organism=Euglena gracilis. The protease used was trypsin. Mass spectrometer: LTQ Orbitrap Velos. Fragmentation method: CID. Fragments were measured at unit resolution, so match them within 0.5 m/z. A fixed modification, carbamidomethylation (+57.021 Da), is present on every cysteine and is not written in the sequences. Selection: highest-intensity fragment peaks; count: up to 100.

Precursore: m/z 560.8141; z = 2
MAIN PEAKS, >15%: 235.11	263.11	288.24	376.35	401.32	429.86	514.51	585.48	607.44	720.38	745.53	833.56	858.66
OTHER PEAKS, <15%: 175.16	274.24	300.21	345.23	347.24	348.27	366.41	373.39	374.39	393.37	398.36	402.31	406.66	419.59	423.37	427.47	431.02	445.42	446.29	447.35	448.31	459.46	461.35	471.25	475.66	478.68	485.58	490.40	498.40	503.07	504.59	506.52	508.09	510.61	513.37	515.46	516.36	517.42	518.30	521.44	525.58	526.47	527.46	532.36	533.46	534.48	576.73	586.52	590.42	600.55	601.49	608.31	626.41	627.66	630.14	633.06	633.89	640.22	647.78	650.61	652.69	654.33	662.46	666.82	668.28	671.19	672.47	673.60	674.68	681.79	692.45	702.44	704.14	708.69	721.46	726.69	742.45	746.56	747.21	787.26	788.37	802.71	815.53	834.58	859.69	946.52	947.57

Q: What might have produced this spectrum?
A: DFICAILIR [confident]

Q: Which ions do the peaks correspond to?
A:
* 745.53 = y6
* 429.86 = y7^2+
* 401.32 = y3
* 585.48 = y5
* 720.38 = b6
* 858.66 = y7
* 263.11 = b2
* 833.56 = b7
* 235.11 = a2
* 288.24 = y2
* 514.51 = y4
* 376.35 = b3
* 607.44 = b5
* 946.52 = b8
* 746.56 = y6 iso1
* 175.16 = y1
* 515.46 = y4 iso1
* 859.69 = y7 iso1
* 721.46 = b6 iso1
* 702.44 = b6-H2O
* 586.52 = y5 iso1
* 834.58 = b7 iso1
* 815.53 = b7-H2O
* 608.31 = b5 iso1
* 402.31 = y3 iso1
* 348.27 = a3
* 947.57 = b8 iso1

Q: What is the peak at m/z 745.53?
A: Ion: y6. m/z: 745.53. Corresponds to the last 6 residues (CAILIR), charge 1+.